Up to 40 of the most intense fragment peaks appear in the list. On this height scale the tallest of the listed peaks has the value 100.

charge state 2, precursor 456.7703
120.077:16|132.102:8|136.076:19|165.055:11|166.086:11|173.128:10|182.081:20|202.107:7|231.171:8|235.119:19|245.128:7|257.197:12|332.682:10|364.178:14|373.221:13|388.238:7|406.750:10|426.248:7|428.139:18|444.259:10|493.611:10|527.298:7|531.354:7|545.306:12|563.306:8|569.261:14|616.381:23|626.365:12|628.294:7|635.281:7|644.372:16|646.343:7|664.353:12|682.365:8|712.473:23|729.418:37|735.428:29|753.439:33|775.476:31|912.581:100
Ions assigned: 132.102: y1+, 231.171: y2+, 531.354: y5+, 775.476: y7+, 388.238: y7++, 235.119: b2+, 682.365: b6+, 364.178: b3-H2O+, 563.306: b5-H2O+, 664.353: b6-H2O+, 332.682: b6-H2O++, 373.221: int PFK, 444.259: int PFKA, 545.306: int PFKAT, 644.372: int PFKATV
Suggested sequence: HPFKATVL
Posterior probability: 0.99
Other contenders: -
PTMs: none
Molecular formula: C44H69N11O10
Theoretical neutral mass: 911.5229 Da
Intensity explained: 29%
From protein: Cytochrome c oxidase assembly protein COX18, mitochondrial (COX18, Q8N8Q8)
Measured neutral mass: 911.526 Da
Order not shown by the fragments: K4-T6

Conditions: The analysed material came from Homo sapiens. No digest: the peptides were measured without adding a protease. The mass spectrometer was Q Exactive.